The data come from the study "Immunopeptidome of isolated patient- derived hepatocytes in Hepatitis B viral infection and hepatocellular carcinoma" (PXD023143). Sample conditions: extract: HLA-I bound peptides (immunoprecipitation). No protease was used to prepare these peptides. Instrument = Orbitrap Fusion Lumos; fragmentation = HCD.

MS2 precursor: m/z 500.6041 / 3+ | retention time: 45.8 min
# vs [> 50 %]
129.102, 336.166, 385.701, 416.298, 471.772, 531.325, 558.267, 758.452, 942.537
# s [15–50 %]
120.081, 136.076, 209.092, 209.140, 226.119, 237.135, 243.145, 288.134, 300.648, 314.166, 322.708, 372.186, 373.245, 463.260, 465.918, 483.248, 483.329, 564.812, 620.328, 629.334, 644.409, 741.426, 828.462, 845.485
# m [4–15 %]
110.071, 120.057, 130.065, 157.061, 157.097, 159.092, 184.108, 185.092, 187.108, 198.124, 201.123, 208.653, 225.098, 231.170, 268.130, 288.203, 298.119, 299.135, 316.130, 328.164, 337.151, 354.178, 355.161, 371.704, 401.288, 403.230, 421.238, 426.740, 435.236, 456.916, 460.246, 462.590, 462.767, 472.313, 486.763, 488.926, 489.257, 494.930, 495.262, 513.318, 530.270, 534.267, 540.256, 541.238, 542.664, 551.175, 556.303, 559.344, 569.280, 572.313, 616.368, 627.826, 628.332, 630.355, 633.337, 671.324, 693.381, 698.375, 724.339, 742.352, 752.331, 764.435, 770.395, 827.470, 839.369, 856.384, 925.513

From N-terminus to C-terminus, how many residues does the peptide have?
12 residues in total.

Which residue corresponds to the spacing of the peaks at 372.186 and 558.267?
Observed difference: 186.081. Matching residue: tryptophan (W). Residue mass: 186.079.

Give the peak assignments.
y1-H2O = 129.102; int PS-CO = 157.097; W immonium = 159.092; int PS = 185.092; y3++ = 208.653; b2-NH3 = 226.119; b2 = 243.145; int EW-CO = 288.134; int EW-H2O = 298.119; int PSN = 299.135; int EW = 316.130; y5++ = 322.708; b5++ = 328.164; b3-H2O = 354.178; b3-NH3 = 355.161; b3 = 372.186; y3 = 416.298; y11+++ = 462.590; y8-H2O++ = 462.767; y8-NH3++ = 463.260; y8++ = 471.772; p-NH3+++ = 494.930; p-NH3+++ isotope = 495.262; y4-H2O = 513.318; a4 = 530.270; y4 = 531.325; b4-H2O = 540.256; b4-NH3 = 541.238; y9-NH3++ = 556.303; b4 = 558.267; y9++ = 564.812; y10-H2O++ = 620.328; y10++ = 629.334; y5 = 644.409; y11++ = 693.381; b6-H2O = 724.339; y6-NH3 = 741.426; b6 = 742.352; y6 = 758.452; y7-H2O = 827.470; y7-NH3 = 828.462; b7-NH3 = 839.369; y7 = 845.485; y8-NH3 = 925.513; y8 = 942.537

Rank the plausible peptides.
* NKEWPSNLDLRK | 0.99